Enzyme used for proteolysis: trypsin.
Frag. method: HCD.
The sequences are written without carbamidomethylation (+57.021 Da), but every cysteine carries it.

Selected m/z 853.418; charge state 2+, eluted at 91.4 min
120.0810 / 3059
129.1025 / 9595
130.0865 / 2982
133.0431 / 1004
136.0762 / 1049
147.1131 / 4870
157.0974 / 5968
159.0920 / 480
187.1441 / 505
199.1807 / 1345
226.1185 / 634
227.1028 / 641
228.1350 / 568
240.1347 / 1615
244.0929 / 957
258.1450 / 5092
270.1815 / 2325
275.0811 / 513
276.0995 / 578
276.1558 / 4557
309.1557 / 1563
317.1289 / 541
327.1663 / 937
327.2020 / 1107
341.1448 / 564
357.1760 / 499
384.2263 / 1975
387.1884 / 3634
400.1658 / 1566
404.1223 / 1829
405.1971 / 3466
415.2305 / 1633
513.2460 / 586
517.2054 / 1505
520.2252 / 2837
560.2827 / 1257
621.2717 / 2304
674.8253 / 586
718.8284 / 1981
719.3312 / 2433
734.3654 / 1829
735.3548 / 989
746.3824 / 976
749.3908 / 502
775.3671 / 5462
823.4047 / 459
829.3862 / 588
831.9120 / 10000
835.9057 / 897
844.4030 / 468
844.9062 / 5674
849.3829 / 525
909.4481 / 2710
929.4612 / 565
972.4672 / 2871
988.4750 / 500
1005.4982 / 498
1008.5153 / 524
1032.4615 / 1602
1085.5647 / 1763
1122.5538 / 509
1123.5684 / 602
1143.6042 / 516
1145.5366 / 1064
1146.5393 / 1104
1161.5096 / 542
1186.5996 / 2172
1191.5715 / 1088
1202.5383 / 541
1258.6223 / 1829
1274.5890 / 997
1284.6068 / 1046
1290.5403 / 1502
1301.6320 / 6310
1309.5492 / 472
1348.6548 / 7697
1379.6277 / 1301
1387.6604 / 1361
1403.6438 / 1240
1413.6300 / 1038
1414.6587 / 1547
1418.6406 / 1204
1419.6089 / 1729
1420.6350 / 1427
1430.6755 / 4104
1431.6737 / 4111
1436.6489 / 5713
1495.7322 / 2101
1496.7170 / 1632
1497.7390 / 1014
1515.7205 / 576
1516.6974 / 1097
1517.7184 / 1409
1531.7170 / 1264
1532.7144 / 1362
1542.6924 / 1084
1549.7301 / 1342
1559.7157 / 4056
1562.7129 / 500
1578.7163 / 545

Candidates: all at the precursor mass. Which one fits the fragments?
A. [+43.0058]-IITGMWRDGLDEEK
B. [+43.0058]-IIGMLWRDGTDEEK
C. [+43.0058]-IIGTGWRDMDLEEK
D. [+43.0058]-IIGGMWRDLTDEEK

D
Totals of matched b and y ions: 14 for A, 18 for B, 14 for C and 24 for D.

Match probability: 99%
Explained peaks: 129.1025 [a1] | 130.0865 [y1-NH3] | 147.1131 [y1] | 157.0974 [b1] | 159.0920 [Imm-W] | 228.1350 [int IGG] | 258.1450 [y2-H2O] | 270.1815 [b2] | 276.1558 [y2] | 327.2020 [b3] | 384.2263 [b4] | 387.1884 [y3-H2O] | 405.1971 [y3] | 520.2252 [y4] | 621.2717 [y5] | 718.8284 [y12(2+)] | 719.3312 [y12(2+) M+1] | 734.3654 [y6] | 775.3671 [y13(2+)] | 844.4030 [parent-H2O(2+)] | 844.9062 [parent-NH3(2+)] | 849.3829 [y7] | 972.4672 [b8] | 1005.4982 [y8] | 1085.5647 [b9] | 1186.5996 [b10] | 1191.5715 [y9] | 1284.6068 [b11-NH3] | 1301.6320 [b11] | 1379.6277 [y11] | 1413.6300 [b12-NH3] | 1418.6406 [y12-H2O] | 1419.6089 [y12-NH3] | 1430.6755 [b12] | 1431.6737 [b12 M+1] | 1436.6489 [y12] | 1531.7170 [y13-H2O] | 1532.7144 [y13-NH3] | 1542.6924 [b13-NH3] | 1549.7301 [y13] | 1559.7157 [b13]